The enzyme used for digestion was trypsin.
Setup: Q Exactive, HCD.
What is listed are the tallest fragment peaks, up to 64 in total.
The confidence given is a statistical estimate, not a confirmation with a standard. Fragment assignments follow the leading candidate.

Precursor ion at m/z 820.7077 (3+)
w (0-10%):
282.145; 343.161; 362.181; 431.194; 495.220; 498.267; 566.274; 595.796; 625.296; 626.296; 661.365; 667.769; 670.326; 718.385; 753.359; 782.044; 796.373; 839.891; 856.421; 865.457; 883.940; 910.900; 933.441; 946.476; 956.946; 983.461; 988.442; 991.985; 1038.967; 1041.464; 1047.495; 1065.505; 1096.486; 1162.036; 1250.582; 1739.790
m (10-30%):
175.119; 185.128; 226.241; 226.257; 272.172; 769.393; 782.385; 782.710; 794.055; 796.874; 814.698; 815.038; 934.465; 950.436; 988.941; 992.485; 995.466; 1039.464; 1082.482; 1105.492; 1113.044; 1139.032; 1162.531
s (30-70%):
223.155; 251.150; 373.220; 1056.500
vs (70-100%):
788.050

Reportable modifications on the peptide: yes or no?
Yes, it has phosphorylation on T17.

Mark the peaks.
y1 175.119 | a2 223.155 | b2 251.150 | b3-H2O 362.181 | y3 373.220 | b4 495.220 | p-H3PO4^3 788.050 | p-H2O^3 814.698 | p-NH3^3 815.038 | y14^2 839.891 | y15-H3PO4^2 883.940 | y16-H3PO4^2 934.465 | y16^2 983.461 | y17-H3PO4^2 991.985 | y17-H3PO4^2+i 992.485 | b17-H3PO4^2 995.466 | y18-H3PO4^2 1056.500 | y18-H2O^2 1096.486 | y18^2 1105.492 | y19-H3PO4^2 1113.044 | y19^2 1162.036 | y19^2+i 1162.531

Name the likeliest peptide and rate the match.
- HIEDTWMQELNANRPAT[+79.9663]PTR 98%